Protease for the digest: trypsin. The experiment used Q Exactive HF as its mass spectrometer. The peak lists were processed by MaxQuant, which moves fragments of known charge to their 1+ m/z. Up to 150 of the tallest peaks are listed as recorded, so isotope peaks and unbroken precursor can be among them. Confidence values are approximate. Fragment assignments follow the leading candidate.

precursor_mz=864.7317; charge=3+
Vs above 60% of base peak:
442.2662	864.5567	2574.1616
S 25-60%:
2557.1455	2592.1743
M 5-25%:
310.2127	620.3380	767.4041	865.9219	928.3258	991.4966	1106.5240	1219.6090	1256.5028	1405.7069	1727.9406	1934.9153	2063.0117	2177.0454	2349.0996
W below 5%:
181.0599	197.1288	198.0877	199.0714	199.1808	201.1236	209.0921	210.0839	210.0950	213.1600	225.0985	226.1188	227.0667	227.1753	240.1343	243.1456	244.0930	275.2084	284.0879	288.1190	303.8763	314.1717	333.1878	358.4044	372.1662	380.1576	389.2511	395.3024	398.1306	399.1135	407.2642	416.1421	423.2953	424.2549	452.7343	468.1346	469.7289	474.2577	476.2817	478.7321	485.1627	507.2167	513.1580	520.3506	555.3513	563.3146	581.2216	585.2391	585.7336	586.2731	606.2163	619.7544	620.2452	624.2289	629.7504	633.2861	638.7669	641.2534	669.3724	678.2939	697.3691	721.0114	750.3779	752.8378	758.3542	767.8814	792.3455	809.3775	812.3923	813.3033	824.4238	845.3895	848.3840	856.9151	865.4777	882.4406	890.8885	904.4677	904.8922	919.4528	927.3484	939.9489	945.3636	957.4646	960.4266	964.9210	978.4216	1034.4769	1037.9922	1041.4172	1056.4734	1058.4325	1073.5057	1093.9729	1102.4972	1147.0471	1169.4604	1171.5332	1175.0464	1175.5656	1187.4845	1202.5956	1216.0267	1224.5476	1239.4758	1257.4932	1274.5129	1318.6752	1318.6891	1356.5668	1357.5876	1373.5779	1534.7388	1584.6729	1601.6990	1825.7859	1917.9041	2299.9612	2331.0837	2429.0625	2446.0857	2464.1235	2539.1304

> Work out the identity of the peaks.
275.2084  y2+ +KK
389.2511  y3+ +N
476.2817  y4+ +S
563.3146  y5+ +S
620.3380  y6+ +G
767.4041  y7+ +F
904.4677  y8+ +H
452.7343  y8++
991.4966  y9+ +S
1106.5240  y10+ +D
1219.6090  y11+ +L
1318.6752  y12+ +V
1405.7069  y13+ +S
1534.7388  y14+ +E
767.8814  y14++
824.4238  y15++ +I
1934.9153  y18+ +GDD
2063.0117  y19+ +K
2177.0454  y20+ +N
2349.0996  y22+ +GD
1175.0464  y22++
2464.1235  y23+ +N[Deamidated]
244.0930  b2+ +QN[Deamidated]
416.1421  b4+ +GD
945.3636  b9+
1058.4325  b10+ +I
1187.4845  b11+ +E
1274.5129  b12+ +S
1373.5779  b13+ +V
1601.6990  b15+ +LD
1825.7859  b17+ +SH
2446.0857  b23+
750.3779  y7-NH3+
1202.5956  y11-NH3+
1917.9041  y18-NH3+
2331.0837  y22-H2O+
227.0667  b2-NH3+
284.0879  b3-NH3+
398.1306  b4-H2O+
399.1135  b4-NH3+
513.1580  b5-NH3+
641.2534  b6-NH3+
813.3033  b8-NH3+
927.3484  b9-H2O+
928.3258  b9-NH3+
1041.4172  b10-NH3+
1169.4604  b11-H2O+
585.2391  b11-H2O++
585.7336  b11-NH3++
1256.5028  b12-H2O+
1356.5668  b13-NH3+
678.2939  b13-H2O++
1584.6729  b15-NH3+
792.3455  b15-H2O++
904.8922  b17-NH3++
978.4216  b18-NH3++
1093.9729  b21-NH3++
2299.9612  b22-H2O+
2429.0625  b23-NH3+
2592.1743  p+
372.1662  internal SHF

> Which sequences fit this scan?
  QN[Deamidated]GDNKGDDIESVLDSHFGSSNKK [very strong, 99%]

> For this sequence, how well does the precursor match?
m/z (calc) = 864.7318; error = -0.1 ppm.